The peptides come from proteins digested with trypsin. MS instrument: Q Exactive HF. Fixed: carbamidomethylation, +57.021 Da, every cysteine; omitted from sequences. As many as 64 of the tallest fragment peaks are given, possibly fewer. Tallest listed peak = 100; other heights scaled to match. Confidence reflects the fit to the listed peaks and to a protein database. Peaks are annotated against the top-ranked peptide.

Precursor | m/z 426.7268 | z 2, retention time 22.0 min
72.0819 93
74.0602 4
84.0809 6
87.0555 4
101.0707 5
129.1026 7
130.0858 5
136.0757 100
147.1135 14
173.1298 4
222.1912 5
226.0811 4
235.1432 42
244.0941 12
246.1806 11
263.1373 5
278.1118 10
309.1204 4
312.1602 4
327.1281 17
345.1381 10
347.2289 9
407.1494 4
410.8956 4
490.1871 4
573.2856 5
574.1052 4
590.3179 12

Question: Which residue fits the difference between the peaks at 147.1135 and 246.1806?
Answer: Observed difference: 99.0671. Matching residue: valine (V). Residue mass: 99.0684.

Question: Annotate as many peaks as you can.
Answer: y1 +K at 147.11 | y2 +V at 246.18 | y3 +T at 347.23 | y5 +NE at 590.32 | b2 +VY at 263.14 | y1-18 at 129.10 | y1-17 at 130.09 | y5-17 at 573.29 | a2 at 235.14 | int(NE-18) at 226.08 | int(NE) at 244.09 | int(YN) at 278.11 | int(NET-18) at 327.13 | int(NET) at 345.14 | immonium V at 72.08 | immonium T at 74.06 | immonium K-17 at 84.08 | immonium N at 87.06 | immonium Y at 136.08

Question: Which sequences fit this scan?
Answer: VYNETVK
Confidence: strong
Other candidates: none in contention

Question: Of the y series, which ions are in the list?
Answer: y1, y2, y3 and y5.

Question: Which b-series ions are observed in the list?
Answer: b2.